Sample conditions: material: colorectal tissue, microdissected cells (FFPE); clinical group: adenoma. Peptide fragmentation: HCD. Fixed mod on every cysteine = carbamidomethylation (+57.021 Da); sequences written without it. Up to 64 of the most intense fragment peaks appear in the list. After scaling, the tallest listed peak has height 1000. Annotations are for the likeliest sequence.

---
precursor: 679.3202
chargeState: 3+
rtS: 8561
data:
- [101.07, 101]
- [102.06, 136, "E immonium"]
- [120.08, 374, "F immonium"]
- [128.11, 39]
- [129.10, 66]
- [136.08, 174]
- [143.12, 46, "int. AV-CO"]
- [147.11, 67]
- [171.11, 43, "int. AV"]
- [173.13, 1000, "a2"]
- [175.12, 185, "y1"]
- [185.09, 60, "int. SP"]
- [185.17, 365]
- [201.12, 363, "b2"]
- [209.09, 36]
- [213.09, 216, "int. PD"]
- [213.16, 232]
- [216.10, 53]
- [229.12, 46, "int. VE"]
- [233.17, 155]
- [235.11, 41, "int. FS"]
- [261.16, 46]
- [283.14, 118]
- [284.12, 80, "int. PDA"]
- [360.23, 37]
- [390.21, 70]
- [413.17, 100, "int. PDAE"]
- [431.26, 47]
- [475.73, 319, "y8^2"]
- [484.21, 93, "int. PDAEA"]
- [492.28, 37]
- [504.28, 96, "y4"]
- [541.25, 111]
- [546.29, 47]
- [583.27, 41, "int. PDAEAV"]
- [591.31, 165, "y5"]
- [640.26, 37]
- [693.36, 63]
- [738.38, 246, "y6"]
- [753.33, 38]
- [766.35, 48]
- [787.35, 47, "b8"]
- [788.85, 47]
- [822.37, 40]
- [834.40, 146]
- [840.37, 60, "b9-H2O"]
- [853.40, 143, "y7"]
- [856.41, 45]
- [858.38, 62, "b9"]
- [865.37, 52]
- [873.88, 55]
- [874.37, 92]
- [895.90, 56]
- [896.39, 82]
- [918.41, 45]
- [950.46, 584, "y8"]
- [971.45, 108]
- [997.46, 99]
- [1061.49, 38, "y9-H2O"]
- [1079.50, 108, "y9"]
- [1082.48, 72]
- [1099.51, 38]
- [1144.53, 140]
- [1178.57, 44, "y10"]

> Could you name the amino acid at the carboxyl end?
Arginine [R].

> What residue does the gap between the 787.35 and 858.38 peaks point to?
The two peaks differ by 71.03; this matches alanine (A), residue mass 71.04.

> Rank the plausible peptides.
SLSSPDAEAVEPDFSSIER
P(correct): 99%

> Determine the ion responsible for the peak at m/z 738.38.
What appears at m/z 738.38 is y6, namely the last 6 residues (FSSIER), charge 1+.

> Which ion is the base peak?
That peak, m/z 173.13, is a2: the first 2 residues (SL), charge 1+, minus CO.

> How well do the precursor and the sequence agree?
The calculated value is m/z 679.3200, and the resulting error is +0.3 ppm.